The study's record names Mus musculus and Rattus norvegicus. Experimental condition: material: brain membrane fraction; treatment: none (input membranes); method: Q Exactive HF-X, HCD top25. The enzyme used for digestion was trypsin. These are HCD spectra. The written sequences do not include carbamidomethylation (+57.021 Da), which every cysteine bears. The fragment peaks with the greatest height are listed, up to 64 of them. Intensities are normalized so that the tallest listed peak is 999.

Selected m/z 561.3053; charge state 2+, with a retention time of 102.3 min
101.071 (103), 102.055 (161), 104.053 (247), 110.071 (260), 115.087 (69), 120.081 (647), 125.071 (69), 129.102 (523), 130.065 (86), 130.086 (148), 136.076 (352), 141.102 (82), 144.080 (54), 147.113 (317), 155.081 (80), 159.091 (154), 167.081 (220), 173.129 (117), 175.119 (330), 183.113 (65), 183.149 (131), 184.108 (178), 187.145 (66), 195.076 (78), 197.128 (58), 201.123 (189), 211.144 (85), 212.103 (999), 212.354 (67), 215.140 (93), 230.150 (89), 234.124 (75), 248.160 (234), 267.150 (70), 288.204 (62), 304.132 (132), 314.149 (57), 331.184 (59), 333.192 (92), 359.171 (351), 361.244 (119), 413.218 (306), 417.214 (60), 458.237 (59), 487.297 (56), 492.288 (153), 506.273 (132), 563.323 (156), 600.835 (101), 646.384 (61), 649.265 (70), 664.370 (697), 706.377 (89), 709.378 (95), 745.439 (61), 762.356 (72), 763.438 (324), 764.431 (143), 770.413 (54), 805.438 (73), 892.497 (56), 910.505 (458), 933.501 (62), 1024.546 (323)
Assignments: {"147.113": "y1 +K", "248.160": "y2 +T", "361.244": "y3 +L", "492.288": "y4 +M", "563.323": "y5 +A", "664.370": "y6 +T", "763.438": "y7 +V", "910.505": "y8 +F", "1024.546": "y9 +N", "212.103": "b2 +PN", "359.171": "b3 +F", "458.237": "b4 +V", "129.102": "y1-H2O", "130.086": "y1-NH3", "230.150": "y2-H2O", "892.497": "y8-H2O", "195.076": "b2-NH3", "184.108": "a2", "173.129": "int VT-CO", "183.113": "int VT-H2O", "187.145": "int LT-CO", "197.128": "int LT-H2O", "201.123": "int VT", "215.140": "int LT", "304.132": "int TAM", "417.214": "int TAML", "104.053": "immonium M", "120.081": "immonium F", "764.431": "y7+i"}
Top hit: PNFVTAMLTK
Match confidence: secure, 99%
Other contenders: none
Mods: none
Molecular formula: C51H84N12O14S
Precursor error: +0.9 ppm
Cleavages seen: 9 of 9
Specificity: one end was not made by the enzyme